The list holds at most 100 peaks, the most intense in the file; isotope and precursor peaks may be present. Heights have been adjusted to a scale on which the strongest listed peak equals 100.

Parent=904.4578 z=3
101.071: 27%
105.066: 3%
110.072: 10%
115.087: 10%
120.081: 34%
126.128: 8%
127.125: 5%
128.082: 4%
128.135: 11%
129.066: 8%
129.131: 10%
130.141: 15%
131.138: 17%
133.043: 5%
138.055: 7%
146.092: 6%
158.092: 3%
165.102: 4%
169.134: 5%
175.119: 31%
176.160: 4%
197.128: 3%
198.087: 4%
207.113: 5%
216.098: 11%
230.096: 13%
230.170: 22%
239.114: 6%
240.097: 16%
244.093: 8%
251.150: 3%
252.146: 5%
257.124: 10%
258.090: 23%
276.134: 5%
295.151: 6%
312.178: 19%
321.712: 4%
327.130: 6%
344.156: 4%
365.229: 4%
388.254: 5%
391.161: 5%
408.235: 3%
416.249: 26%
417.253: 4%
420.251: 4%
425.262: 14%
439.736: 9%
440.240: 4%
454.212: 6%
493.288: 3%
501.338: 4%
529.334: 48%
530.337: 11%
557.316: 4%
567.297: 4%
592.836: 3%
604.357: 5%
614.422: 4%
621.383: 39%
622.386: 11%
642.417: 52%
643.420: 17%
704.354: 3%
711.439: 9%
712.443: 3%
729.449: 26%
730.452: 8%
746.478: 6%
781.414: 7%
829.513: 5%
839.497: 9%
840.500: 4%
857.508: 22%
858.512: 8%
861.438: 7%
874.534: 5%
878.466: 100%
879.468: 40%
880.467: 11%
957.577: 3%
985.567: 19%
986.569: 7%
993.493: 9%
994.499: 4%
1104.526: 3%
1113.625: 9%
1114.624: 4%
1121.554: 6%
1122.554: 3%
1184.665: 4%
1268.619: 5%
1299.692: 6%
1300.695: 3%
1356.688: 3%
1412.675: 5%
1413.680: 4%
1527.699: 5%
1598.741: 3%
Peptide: [+229.1629]-WLLSQQQADGSFQDPC[+57.0215]PVLHR (confidence 99%)
Modifications: a TMT 6/10/11-plex tag on the N-terminus and carbamidomethylation on C16 | Formula: C117[13C]4H184N33[15N]O35S | Calculated mass: 2710.3489 Da | Precursor mass error: +1.0 ppm | Explained intensity: 89% | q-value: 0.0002
Explained peaks: y1 175.12 | y2 312.18 | y3 425.26 | y5 621.38 | y6 781.41 | y7 878.47 | y7^2 439.74 | y8 993.49 | y9 1121.55 | y10 1268.62 | y12 1412.68 | y13 1527.70 | y14 1598.74 | b1 416.25 | b2 529.33 | b3 642.42 | b4 729.45 | b5 857.51 | b6 985.57 | b7 1113.63 | b8 1184.67 | b9 1299.69 | y1-NH3 158.09 | y2-NH3 295.15 | y3-NH3 408.24 | y5-NH3 604.36 | y7-NH3 861.44 | y9-NH3 1104.53 | b4-H2O 711.44 | b5-H2O 839.50 | a1 388.25 | a2 501.34 | a3 614.42 | a5 829.51 | a6 957.58 | internal-PV-CO 169.13 | internal-PV 197.13 | internal-SQ-H2O 198.09 | internal-SQ 216.10 | internal-PC[+57.0215]-CO 230.10 | internal-QD 244.09 | internal-LH 251.15 | internal-QQ 257.12 | internal-PC[+57.0215] 258.09 | internal-FQ 276.13 | internal-SQQ 344.16 | internal-FQD 391.16 | internal-PC[+57.0215]PV 454.21 | internal-PC[+57.0215]PVL 567.30 | internal-PC[+57.0215]PVLH 704.35 | Imm-Q 101.07 | Imm-H 110.07 | Imm-F 120.08 | Imm-C(cam) 133.04 | whole tag 230.17 | reporter ion 126.13 | reporter ion 127.13 | reporter ion 128.14 | reporter ion 129.13 | reporter ion 130.14 | reporter ion 131.14 | b1+i 417.25 | y7^2+i 440.24 | b2+i 530.34 | y5+i 622.39 | b3+i 643.42 | b4-H2O+i 712.44 | b4+i 730.45 | b5-H2O+i 840.50 | b5+i 858.51 | y7+i 879.47 | y7+2i 880.47 | b6+i 986.57 | y8+i 994.50 | b7+i 1114.62 | y9+i 1122.55 | b9+i 1300.70 | y12+i 1413.68

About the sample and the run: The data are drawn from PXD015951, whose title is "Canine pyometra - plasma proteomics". The sample derives from Canis lupus familiaris. Experimental condition: material: blood plasma. Digestion of the proteins employed trypsin. Instrument of acquisition: Q Exactive Plus.